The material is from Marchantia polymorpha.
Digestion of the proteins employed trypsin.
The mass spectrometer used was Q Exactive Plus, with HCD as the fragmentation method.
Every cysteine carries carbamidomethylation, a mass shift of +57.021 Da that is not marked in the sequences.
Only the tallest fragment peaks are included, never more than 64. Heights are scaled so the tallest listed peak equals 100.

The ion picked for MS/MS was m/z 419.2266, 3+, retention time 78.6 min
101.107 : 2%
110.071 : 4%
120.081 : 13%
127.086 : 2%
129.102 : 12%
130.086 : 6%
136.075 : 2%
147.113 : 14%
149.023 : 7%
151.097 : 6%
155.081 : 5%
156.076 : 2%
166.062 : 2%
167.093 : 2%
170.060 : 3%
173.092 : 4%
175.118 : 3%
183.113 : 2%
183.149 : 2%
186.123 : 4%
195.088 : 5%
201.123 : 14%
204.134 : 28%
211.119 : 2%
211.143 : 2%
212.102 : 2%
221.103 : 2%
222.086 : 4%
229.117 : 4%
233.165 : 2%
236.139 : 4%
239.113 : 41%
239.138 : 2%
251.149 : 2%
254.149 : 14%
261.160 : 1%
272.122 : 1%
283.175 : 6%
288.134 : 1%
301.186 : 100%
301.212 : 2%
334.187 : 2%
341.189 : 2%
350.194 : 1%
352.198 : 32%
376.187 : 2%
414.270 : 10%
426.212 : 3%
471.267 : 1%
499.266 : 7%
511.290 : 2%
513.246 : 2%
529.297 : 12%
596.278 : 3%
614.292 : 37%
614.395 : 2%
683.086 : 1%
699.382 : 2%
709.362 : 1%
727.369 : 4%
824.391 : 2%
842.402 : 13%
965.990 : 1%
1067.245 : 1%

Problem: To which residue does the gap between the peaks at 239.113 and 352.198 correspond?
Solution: The difference is 113.085, which corresponds to leucine or isoleucine (L/I), residue mass 113.084.

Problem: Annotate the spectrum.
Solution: 101.107 immonium K, 110.071 immonium H, 120.081 immonium F, 127.086 internal-PG-CO, 129.102 y1-H2O, 130.086 y1-NH3, 147.113 y1, 151.097 y3 2+, 155.081 internal-PG, 183.149 internal-IP-CO, 186.123 y2-H2O, 201.123 internal-DI-CO, 204.134 y2, 211.119 a2, 211.143 internal-IP, 221.103 b2-H2O, 229.117 internal-DI, 233.165 internal-LF-CO, 239.113 b2, 251.149 internal-HL, 261.160 internal-LF, 283.175 y3-H2O, 301.186 y3, 334.187 b3-H2O, 352.198 b3, 376.187 internal-LFD, 414.270 y4, 499.266 b4, 511.290 y5-H2O, 513.246 internal-HLFD, 529.297 y5, 596.278 b5-H2O, 614.292 b5, 699.382 a6, 709.362 b6-H2O, 727.369 b6, 824.391 b7-H2O, 842.402 b7

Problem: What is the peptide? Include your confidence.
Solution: THLFDIDIPGK
Probability correct: 99%

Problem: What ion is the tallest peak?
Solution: That's y3 at m/z 301.186, in other words the last 3 residues (PGK), charge 1+.

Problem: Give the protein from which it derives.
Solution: CN hydrolase domain-containing protein (AXG93_773s1560, A0A176WCS5), residues 194 to 204 (other genes whose proteins hold it: 1).

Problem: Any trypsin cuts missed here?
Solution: The peptide contains none.